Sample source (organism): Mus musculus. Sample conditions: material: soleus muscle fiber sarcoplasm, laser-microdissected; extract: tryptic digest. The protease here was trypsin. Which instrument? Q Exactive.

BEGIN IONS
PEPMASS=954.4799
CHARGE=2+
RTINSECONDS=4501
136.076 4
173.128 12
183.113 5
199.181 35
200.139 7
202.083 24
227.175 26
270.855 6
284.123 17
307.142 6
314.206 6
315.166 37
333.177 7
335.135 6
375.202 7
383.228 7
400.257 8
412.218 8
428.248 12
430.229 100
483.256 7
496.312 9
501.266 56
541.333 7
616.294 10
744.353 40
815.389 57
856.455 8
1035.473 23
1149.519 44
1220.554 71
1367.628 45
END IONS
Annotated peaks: none
Plausible peptides: no peptide assigned